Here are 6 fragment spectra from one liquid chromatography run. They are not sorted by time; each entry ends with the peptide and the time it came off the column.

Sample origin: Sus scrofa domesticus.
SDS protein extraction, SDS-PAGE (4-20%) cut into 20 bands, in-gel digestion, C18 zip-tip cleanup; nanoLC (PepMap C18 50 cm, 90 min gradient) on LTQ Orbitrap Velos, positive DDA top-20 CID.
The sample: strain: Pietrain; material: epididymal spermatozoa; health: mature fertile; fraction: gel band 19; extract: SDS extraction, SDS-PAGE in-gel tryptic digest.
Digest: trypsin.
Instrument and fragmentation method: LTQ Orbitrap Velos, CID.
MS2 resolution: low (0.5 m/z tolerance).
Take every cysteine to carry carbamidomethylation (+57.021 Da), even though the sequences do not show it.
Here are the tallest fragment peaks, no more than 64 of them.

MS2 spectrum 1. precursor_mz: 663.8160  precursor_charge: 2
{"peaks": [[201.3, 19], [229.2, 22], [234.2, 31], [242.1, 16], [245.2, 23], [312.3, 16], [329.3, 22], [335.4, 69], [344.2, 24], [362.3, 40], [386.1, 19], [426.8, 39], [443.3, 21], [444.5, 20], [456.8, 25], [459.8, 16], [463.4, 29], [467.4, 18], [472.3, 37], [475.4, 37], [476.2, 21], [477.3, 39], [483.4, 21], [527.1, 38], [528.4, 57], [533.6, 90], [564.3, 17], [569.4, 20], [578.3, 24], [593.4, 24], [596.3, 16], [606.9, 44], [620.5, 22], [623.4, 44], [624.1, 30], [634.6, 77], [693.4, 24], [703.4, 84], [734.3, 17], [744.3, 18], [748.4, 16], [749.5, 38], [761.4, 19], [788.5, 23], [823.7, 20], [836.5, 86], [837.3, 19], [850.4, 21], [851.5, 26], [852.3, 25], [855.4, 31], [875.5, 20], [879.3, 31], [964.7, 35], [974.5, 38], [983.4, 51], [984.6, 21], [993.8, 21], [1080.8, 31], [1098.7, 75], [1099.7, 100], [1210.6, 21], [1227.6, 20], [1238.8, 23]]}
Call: VEDFSDWITSK
Confidence: high, 99%
Explained peaks: 234.2 y2, 335.4 y3, 634.6 y5, 749.5 y6, 836.5 y7, 983.4 y8, 1098.7 y9, 1227.6 y10, 229.2 b2, 344.2 b3, 578.3 b5, 693.4 b6, 879.3 b7, 1210.6 y10-NH3, 974.5 b8-H2O, 201.3 a2, 463.4 a4, 837.3 y7 isotope
Elution time: 66.8 minutes

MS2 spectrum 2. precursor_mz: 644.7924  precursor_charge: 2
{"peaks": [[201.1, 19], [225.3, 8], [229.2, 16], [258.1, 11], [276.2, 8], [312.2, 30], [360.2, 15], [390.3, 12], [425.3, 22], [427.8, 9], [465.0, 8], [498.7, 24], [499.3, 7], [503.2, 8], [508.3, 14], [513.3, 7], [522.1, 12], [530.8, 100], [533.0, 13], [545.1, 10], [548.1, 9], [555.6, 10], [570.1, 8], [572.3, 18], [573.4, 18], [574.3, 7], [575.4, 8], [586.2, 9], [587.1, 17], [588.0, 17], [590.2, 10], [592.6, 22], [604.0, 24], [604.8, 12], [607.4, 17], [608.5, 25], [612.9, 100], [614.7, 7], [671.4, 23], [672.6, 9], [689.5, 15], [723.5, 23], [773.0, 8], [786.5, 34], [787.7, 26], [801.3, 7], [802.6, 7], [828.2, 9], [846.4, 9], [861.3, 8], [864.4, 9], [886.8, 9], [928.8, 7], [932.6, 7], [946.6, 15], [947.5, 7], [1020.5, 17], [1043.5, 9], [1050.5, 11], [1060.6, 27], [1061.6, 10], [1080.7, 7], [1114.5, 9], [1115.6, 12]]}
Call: DINCDVM[Oxidation]IHR
Confidence: high, 99%
Explained peaks: 312.2 y2, 425.3 y3, 572.3 y4, 671.4 y5, 786.5 y6, 946.6 y7, 1060.6 y8, 530.8 y8++, 229.2 b2, 503.2 b4, 864.4 b7, 1114.5 b9, 465.0 y7-H2O++, 1043.5 y8-NH3, 846.4 b7-H2O, 201.1 a2, 590.2 a5, 672.6 y5 isotope, 947.5 y7 isotope, 1061.6 y8 isotope
Elution time: 30.3 minutes

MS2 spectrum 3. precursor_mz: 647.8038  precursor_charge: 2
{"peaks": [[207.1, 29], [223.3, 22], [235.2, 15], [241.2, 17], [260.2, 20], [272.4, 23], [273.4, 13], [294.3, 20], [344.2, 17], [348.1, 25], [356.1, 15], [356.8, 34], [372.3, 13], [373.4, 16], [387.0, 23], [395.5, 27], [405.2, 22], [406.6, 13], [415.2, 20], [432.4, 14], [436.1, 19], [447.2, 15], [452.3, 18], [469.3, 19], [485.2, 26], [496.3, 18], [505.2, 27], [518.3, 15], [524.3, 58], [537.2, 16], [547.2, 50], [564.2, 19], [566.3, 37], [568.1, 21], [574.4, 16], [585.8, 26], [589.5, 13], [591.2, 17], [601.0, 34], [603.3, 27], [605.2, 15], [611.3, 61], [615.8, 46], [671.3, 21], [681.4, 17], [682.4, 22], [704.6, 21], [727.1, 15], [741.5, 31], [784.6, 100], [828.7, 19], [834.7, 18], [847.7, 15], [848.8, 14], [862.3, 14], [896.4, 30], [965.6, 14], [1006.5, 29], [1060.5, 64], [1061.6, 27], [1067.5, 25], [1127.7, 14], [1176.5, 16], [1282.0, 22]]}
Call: YAEM[Oxidation]LFETFK
Confidence: high, 99%
Explained peaks: 294.3 y2, 395.5 y3, 524.3 y4, 671.3 y5, 784.6 y6, 1060.5 y8, 566.3 y9++, 235.2 b2, 207.1 a2, 1061.6 y8 isotope
Elution time: 61.8 minutes

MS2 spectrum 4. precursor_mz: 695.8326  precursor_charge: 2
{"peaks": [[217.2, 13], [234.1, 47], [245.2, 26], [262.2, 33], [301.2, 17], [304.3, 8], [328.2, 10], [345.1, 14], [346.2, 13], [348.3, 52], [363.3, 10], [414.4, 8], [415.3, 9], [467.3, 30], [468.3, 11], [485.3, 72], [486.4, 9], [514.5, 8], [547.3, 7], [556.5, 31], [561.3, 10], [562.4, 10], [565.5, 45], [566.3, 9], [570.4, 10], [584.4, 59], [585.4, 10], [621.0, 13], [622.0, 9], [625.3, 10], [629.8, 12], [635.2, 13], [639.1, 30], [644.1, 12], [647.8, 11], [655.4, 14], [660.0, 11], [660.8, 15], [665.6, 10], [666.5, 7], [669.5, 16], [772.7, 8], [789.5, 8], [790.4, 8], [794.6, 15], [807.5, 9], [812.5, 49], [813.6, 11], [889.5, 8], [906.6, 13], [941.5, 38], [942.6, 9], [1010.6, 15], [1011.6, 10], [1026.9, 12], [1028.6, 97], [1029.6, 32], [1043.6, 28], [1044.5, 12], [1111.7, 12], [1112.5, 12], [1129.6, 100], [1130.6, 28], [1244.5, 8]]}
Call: NFTSEEVVHSNK
Confidence: high, 99%
Explained peaks: 348.3 y3, 485.3 y4, 584.4 y5, 812.5 y7, 941.5 y8, 1028.6 y9, 1129.6 y10, 565.5 y10++, 639.1 y11++, 262.2 b2, 363.3 b3, 807.5 b7, 906.6 b8, 1043.6 b9, 1244.5 b11, 467.3 y4-H2O, 1010.6 y9-H2O, 556.5 y10-H2O++, 245.2 b2-NH3, 345.1 b3-H2O, 561.3 b5-H2O, 789.5 b7-H2O, 889.5 b8-NH3, 234.1 a2, 486.4 y4 isotope, 585.4 y5 isotope, 813.6 y7 isotope, 942.6 y8 isotope, 1029.6 y9 isotope, 1044.5 b9 isotope
Elution time: 25.4 minutes

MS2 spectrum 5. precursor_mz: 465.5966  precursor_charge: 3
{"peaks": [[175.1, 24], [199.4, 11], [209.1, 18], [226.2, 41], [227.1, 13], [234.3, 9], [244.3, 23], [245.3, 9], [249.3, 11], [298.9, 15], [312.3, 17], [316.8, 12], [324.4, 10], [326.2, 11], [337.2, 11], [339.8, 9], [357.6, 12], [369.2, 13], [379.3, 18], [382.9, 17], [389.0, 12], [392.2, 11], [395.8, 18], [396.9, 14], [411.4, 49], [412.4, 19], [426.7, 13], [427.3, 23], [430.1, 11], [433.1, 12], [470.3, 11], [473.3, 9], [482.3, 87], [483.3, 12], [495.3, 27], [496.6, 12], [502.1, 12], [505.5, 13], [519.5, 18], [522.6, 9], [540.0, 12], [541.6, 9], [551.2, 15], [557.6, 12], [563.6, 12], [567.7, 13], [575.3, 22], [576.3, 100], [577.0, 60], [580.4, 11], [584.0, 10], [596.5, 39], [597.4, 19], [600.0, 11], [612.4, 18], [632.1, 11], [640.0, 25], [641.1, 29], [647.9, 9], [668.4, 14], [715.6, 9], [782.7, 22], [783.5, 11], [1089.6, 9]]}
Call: DKPTAVTSLAVHR
Confidence: high, 99%
Explained peaks: 175.1 y1, 312.3 y2, 411.4 y3, 482.3 y4, 576.3 y11++, 244.3 b2, 612.4 b6, 357.6 b7++, 226.2 b2-H2O, 495.3 b5-H2O, 412.4 y3 isotope, 483.3 y4 isotope
Elution time: 26.8 minutes

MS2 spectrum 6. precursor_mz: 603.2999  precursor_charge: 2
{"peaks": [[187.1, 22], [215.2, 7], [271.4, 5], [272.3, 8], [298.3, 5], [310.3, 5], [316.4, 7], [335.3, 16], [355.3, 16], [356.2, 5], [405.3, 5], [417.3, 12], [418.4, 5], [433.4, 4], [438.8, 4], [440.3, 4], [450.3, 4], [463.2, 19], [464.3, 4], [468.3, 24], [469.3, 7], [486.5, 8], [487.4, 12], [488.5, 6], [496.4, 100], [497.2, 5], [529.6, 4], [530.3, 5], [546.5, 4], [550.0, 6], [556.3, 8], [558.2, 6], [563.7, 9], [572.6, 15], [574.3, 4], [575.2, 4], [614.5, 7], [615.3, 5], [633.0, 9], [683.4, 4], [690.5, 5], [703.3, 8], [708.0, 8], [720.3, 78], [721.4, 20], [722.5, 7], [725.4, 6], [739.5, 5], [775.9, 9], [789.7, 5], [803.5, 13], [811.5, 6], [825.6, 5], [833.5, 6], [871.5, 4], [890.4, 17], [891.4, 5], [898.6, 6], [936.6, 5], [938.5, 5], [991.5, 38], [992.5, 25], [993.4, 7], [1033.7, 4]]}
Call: TITGLQEQCR
Confidence: high, 99%
Explained peaks: 335.3 y2, 463.2 y3, 720.3 y5, 833.5 y6, 417.3 y6++, 890.4 y7, 991.5 y8, 496.4 y8++, 215.2 b2, 316.4 b3, 486.5 b5, 614.5 b6, 871.5 b8, 574.3 y4-H2O, 703.3 y5-NH3, 487.4 y8-H2O++, 298.3 b3-H2O, 355.3 b4-H2O, 468.3 b5-H2O, 725.4 b7-H2O, 187.1 a2, 464.3 y3 isotope, 469.3 b5-H2O isotope, 721.4 y5 isotope, 891.4 y7 isotope, 992.5 y8 isotope
Elution time: 28.2 minutes